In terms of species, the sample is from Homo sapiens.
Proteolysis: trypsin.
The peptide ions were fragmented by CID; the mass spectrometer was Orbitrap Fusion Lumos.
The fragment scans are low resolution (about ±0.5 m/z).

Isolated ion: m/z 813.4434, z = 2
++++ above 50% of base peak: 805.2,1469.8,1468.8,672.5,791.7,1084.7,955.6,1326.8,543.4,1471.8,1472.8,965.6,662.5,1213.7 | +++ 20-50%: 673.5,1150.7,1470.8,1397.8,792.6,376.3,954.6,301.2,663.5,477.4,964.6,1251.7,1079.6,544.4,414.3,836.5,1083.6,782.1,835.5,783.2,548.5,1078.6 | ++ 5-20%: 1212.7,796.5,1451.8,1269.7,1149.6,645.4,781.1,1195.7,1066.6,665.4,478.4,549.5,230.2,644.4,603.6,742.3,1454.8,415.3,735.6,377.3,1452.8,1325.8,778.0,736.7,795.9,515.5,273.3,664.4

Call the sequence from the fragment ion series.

The neutral mass calculated from the precursor m/z 813.4434 and charge 2+ is 1624.872 Da.

y series, C-terminal end first, starting from the mass of water plus a proton (19.018):
y1 376.3: +357.3 = K(+229.16)
y2 477.4: +101.1 = T
y3 548.5: +71.1 = A
y4 662.5: +114.0 = N
y5 791.7: +129.2 = E
y6 954.6: +162.9 = Y
y7 1083.6: +129.0 = E
y8 1212.7: +129.1 = E
y9 1325.8: +113.1 = L/I
Going from the last y ion to the whole peptide (MH+): 300.1 = A with the terminal +229.16

b series | from N-terminus | start H+ (1.007):
b1 301.2: +300.2 = A with the terminal +229.16
b2 414.3: +113.1 = L/I
b3 543.4: +129.1 = E
b4 672.5: +129.1 = E
b5 835.5: +163.0 = Y
b6 964.6: +129.1 = E
b7 1078.6: +114.0 = N
b8 1149.6: +71.0 = A
Interval from the last b ion to the full peptide (MH+ less H2O): 458.3 = perhaps K(+229.16) + T (order unknown)

The matched peptide is [TMT6plex]-ALEEYENATK[TMT6plex], calculated mass 1624.871 Da. Caveat: nothing in these steps tells L from I.

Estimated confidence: 0.99
Ions assigned: 376.3 [y1]; 477.4 [y2]; 548.5 [y3]; 662.5 [y4]; 791.7 [y5]; 954.6 [y6]; 1083.6 [y7]; 1212.7 [y8]; 1325.8 [y9]; 301.2 [b1]; 414.3 [b2]; 543.4 [b3]; 672.5 [b4]; 835.5 [b5]; 964.6 [b6]; 1078.6 [b7]; 1149.6 [b8]; 645.4 [y4-NH3]; 1066.6 [y7-NH3]; 1195.7 [y8-NH3]; 273.3 [a1]; 515.5 [a3]; 644.4 [a4 or y4-H2O]; 377.3 [y1 isotope]; 415.3 [b2 isotope]; 478.4 [y2 isotope]; 792.6 [y5 isotope]